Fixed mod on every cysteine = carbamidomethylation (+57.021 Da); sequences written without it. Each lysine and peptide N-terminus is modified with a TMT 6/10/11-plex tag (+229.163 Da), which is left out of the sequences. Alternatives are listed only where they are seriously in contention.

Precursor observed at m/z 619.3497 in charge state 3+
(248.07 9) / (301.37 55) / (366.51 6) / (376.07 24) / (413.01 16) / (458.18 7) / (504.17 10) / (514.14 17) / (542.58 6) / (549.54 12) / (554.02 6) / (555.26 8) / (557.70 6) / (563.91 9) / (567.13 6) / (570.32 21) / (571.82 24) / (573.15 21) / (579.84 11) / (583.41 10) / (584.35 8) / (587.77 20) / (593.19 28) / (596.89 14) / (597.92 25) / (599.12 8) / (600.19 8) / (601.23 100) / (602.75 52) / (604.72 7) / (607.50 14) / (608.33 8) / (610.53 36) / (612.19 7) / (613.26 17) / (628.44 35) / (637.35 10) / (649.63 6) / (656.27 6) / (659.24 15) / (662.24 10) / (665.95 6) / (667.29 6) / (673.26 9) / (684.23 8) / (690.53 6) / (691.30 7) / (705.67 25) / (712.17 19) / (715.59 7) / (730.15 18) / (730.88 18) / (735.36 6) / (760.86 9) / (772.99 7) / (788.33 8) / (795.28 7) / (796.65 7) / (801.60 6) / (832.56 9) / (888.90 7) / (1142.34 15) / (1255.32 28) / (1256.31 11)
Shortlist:
  QLVCPAEDLPQK (99%)
Modifications: only the fixed ones
Chemical formula: C76[13C]8H140N18[15N]2O24S
Precursor mass error: -0.3 ppm
Interpreted peaks: y3^2 (301.37); y1 (376.07); y2 (504.17); b7^2 (514.14); y8^2 (563.91); b3 (570.32); b8^2 (571.82); y3 (601.23); precursor-H2O^3 (613.26); b9^2 (628.44); y10-H2O^2 (684.23); b4-H2O (712.17); b4 (730.15); b8 (1142.34); b9 (1255.32); b9 isotope (1256.31)

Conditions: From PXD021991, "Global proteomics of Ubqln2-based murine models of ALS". The study covers Homo sapiens and Mus musculus. Recorded for this sample: material: hippocampus; tmt channels: Ubqln2 knockout and wild type littermates mixed; method: TMT10-plex SPS-MS3, Orbitrap Fusion; fraction: 5. Protease: trypsin. MS2 fragmentation method: CID. MS2 resolution: low (0.5 m/z tolerance).